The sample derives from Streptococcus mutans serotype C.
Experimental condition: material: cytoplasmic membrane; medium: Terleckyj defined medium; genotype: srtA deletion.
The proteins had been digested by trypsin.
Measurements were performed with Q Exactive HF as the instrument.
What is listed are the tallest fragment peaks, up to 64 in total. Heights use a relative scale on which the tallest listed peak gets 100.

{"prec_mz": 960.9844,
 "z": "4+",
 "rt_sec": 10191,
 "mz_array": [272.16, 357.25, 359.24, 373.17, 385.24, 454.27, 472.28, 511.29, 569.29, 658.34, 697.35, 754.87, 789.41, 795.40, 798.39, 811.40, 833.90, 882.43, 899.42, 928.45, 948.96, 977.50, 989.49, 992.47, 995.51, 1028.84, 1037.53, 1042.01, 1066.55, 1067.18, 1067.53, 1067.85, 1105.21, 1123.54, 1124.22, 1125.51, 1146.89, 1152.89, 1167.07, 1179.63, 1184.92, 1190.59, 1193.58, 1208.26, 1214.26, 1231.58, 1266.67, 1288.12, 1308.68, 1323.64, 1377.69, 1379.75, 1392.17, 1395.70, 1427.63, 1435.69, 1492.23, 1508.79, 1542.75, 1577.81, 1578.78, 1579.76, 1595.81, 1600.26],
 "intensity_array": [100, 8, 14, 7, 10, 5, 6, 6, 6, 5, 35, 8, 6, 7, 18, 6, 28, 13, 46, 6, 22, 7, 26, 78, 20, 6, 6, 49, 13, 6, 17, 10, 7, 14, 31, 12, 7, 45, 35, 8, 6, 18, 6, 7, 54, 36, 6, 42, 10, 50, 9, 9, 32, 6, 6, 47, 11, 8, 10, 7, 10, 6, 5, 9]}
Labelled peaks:
359.24 y3
989.49 y8
697.35 y11^2
754.87 y12^2
798.39 y13^2
833.90 y14^2
899.42 y15^2
948.96 y16^2
992.47 y17^2
1042.01 y18^2
1123.54 y19^2
1231.58 y21^2
1288.12 y22^2
1323.64 y23^2
1392.17 y24^2
928.45 y24^3
1435.69 y25^2
1492.23 y26^2
1542.75 y27^2
1028.84 y27^3
1600.26 y28^2
1067.18 y28^3
1152.89 y31^3
1190.59 y32^3
1214.26 y33^3
272.16 b3
385.24 b4
472.28 b5
1266.67 b13
1379.75 b14
1508.79 b15
454.27 b5-H2O
511.29 b6-H2O
1577.81 b16-H2O
789.41 b16-H2O^2
357.25 a4
373.17 int. SGLD
Candidate: TVALSGLDTLSHALESYVSVMASDFTRPWSMEAIR, highly likely, 90%
Calculated monoisotopic mass: 3839.8862 Da
Precursor mass error: +5.8 ppm
Bond coverage: 24 of 34
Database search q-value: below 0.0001
Species: Streptococcus mutans
Precursor neutral mass: 3839.908 Da